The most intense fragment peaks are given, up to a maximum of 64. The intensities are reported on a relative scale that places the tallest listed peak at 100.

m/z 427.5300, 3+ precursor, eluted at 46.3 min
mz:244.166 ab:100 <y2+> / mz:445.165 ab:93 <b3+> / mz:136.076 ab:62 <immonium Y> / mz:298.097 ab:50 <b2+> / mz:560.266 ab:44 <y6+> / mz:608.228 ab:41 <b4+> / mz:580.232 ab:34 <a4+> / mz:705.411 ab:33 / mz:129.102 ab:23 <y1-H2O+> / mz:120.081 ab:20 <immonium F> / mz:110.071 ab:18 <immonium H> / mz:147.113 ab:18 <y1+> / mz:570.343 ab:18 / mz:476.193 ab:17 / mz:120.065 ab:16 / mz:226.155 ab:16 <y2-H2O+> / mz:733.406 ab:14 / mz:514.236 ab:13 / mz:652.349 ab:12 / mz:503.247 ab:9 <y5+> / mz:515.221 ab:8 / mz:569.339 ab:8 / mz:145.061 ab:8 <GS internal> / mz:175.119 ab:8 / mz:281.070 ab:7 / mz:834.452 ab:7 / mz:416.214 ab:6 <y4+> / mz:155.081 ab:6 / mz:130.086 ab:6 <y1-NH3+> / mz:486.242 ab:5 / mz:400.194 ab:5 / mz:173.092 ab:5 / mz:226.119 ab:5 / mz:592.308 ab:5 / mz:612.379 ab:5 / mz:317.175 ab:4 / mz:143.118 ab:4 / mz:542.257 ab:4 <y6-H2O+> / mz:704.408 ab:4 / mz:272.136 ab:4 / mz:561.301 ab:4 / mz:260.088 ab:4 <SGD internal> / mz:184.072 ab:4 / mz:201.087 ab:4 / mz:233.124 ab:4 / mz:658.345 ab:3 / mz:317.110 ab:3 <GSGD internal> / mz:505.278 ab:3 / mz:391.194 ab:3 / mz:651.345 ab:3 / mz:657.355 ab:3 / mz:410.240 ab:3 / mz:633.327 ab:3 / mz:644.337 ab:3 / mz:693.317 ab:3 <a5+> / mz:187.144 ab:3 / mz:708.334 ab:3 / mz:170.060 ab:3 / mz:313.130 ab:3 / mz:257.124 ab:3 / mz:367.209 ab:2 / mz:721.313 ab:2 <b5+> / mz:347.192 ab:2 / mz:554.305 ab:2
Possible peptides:
1. C(+57.02)HFYIGSGDPK - confident
Formula: C57H81N15O17S
Theoretical neutral mass: 1279.5656 Da
Matched intensity: 67%
Bond coverage: 8 of 10
Observed mass: 1279.568 Da
Probable second peptide in the scan: RDQNYPGAIAIHHPNVAEK/5 at m/z 426.82, with b2+ 272.14, y3+ 347.19, b3+ 400.19, b4+ 514.24, y6+ 657.36

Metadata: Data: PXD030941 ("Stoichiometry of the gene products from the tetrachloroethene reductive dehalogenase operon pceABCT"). Digestion protease: trypsin. Instrument of acquisition: Orbitrap Exploris 480.